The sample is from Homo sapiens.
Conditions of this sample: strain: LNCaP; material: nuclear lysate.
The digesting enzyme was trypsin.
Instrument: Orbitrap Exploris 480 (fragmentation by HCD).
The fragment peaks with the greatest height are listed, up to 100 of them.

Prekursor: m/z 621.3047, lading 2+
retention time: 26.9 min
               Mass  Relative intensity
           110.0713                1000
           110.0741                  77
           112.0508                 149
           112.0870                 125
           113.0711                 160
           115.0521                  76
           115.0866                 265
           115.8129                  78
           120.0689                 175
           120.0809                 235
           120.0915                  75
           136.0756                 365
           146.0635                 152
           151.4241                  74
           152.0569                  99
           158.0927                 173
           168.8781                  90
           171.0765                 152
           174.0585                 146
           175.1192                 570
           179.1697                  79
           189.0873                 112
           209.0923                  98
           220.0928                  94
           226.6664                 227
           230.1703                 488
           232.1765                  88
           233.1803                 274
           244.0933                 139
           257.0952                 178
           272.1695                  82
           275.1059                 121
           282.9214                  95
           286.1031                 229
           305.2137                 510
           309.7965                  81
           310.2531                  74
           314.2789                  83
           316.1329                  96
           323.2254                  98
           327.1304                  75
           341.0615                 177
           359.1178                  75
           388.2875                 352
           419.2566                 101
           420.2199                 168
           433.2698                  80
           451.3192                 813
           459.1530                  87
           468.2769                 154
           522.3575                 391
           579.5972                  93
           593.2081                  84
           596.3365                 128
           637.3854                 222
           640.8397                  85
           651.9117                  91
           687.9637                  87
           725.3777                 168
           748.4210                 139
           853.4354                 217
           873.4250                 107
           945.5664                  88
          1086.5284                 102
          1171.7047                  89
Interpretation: (ac)-MTSDQDAK(tmtpro) (confidence 99%)
PTMs: acetylation on the N-terminus and a TMTpro tag on K8
Monoisotopic mass: 1240.5930 Da
Error: +1.5 ppm
Share of listed intensity explained: 24%
Protein: La-related protein 4B (LARP4B, Q92615)
Assignments: 146.0635 = a1; 174.0585 = b1; 257.0952 = b2-H2O; 275.1059 = b2; 305.2137 = whole tag; 451.3192 = y1; 459.1530 = b4-H2O; 522.3575 = y2; 637.3854 = y3; 748.4210 = y4-NH3